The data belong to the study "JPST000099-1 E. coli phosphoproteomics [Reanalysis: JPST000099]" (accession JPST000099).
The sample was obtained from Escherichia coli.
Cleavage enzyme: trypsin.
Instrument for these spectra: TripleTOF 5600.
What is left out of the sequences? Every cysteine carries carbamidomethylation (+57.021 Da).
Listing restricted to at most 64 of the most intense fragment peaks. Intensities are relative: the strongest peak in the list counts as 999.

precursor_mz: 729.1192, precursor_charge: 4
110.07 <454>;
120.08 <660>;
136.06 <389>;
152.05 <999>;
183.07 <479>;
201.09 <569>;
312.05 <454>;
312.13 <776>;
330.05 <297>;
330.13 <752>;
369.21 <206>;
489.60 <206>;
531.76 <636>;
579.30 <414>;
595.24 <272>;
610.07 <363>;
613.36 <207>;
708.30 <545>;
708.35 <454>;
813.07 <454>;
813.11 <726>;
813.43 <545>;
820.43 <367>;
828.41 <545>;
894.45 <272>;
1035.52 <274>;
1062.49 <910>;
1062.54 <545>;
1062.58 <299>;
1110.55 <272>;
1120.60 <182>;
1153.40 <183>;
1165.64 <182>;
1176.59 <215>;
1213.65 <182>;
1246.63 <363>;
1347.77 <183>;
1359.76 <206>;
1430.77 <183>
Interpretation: EAEFPTGIMLEQHAIAIPHCEAIHAK - toss-up
Neutral mass: 2912.448 Da
Ions assigned: 330.13 is b3 | 531.76 is y9^2+ | 579.30 is y10-H2O^2+ | 828.41 is y7 | 1062.49 is y9 | 1246.63 is y11 | 1430.77 is y13